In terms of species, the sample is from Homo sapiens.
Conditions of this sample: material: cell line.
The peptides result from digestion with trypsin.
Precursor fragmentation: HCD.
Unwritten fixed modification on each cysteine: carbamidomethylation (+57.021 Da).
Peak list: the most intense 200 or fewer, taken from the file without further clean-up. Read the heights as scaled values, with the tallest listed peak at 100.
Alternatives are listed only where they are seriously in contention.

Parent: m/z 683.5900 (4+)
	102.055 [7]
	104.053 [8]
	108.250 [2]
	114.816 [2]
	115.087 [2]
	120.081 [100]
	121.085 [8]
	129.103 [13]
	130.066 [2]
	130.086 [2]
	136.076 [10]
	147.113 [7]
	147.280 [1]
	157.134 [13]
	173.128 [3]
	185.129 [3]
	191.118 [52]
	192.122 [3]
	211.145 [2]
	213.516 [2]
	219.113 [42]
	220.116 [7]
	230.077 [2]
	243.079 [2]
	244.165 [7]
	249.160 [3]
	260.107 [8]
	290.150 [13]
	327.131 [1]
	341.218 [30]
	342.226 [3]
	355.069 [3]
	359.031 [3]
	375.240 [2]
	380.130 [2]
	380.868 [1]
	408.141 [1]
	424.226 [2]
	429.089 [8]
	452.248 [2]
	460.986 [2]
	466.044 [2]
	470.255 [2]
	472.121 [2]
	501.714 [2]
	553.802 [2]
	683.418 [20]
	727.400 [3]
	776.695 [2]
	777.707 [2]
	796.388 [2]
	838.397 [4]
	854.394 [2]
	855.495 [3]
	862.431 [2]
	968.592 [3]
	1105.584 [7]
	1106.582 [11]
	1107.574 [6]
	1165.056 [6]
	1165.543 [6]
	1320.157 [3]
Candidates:
* FAALDNEEEDKEEEIIKEKEPPK with an M+1 precursor (0.70)
* FAALDN[Deamidated]EEEDKEEEIIKEKEPPK (0.20)
Protein match: ATP-binding cassette sub-family F member 1 (ABCF1, Q8NE71)
Protein positions: 193-215
Fragment annotation (top candidate): 147.113: y1; 244.165: y2; 341.218: y3; 727.400: y6; 855.495: y7; 219.113: b2; 290.150: b3; 129.103: y1-H2O; 130.086: y1-NH3; 452.248: y4-H2O; 191.118: a2; 157.134: int AL-CO; 185.129: int AL; 230.077: int DN; 102.055: immonium E; 120.081: immonium F; 121.085: immonium F M+1; 192.122: a2 M+1; 220.116: b2 M+1